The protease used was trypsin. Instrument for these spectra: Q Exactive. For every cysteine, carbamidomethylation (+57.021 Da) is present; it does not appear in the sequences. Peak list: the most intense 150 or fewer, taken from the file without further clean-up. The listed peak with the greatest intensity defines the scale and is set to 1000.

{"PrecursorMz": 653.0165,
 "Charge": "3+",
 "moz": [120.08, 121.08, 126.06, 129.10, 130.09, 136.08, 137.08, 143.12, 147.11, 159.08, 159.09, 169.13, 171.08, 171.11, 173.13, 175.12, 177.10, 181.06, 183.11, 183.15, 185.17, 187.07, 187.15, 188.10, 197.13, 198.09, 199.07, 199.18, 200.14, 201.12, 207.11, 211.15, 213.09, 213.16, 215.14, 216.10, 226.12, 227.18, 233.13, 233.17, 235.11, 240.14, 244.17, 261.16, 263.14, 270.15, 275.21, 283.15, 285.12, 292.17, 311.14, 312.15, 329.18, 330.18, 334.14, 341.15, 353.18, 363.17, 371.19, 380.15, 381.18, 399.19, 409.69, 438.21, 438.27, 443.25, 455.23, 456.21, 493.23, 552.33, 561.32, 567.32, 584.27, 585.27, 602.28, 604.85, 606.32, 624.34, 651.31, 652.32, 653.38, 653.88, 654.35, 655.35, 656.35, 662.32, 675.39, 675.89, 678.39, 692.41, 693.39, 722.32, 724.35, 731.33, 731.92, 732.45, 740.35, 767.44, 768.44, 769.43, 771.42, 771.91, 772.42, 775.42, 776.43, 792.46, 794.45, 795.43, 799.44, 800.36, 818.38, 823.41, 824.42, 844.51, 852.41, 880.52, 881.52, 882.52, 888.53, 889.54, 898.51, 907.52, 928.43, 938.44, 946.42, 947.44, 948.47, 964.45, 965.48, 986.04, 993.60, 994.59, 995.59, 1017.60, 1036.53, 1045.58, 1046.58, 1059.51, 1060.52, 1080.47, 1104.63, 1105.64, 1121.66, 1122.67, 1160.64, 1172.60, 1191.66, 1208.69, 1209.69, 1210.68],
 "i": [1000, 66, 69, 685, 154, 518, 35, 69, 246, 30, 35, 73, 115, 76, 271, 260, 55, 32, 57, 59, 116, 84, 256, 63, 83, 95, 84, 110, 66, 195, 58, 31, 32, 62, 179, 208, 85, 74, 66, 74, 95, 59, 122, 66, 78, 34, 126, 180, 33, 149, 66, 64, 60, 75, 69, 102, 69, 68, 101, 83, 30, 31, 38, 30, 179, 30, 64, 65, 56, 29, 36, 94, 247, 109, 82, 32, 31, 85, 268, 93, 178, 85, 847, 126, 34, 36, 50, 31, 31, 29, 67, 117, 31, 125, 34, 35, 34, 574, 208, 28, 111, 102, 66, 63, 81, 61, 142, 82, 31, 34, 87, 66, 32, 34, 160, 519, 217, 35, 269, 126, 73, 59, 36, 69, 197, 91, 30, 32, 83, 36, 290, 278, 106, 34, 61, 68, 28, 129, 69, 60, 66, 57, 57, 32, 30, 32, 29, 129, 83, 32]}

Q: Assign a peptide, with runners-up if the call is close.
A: QSSLGEFSQLLISEYKK
Confidence in the match: 0.98
Could also be: none in contention

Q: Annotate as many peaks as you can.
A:
120.08: F immonium
129.10: y1-H2O
767.44: y6
880.52: y7
136.08: Y immonium
993.60: y8
173.13: internal-SL-CO
584.27: b6-H2O
147.11: y1
881.52: y7 isotope
768.44: y6 isotope
216.10: b2
946.42: b9-H2O
201.12: internal-SL
438.27: y3
130.09: y1-NH3
292.17: internal-YK
1059.51: b10-H2O
1208.69: y10
275.21: y2
731.33: b7-H2O
771.42: y13++
199.18: internal-LL-CO
585.27: b6-NH3
235.11: internal-FS
198.09: b2-H2O
567.32: y4
818.38: b8-H2O
199.07: b2-NH3
187.07: internal-GE
1209.69: y10 isotope
602.28: b6
171.11: internal-LG
227.18: internal-LL
334.14: internal-GEF
143.12: internal-LG-CO
1060.52: b10-H2O isotope
363.17: internal-FSQ
121.08: F immonium isotope
1104.63: y9-NH3
456.21: b5-NH3
455.23: b5-H2O
188.10: a2
329.18: internal-SQL
207.11: internal-FS-CO
183.11: internal-SL-H2O
1105.64: y9-NH3 isotope
1121.66: y9
493.23: internal-ISEY
137.08: Y immonium isotope
882.52: y7 2nd isotope
285.12: b3-H2O
604.85: y10++
1122.67: y9 isotope
964.45: b9
1172.60: b11-H2O
678.39: y11++
399.19: b4-NH3
159.08: internal-GE-CO
443.25: internal-LISE
1191.66: y10-NH3
552.33: y9-H2O++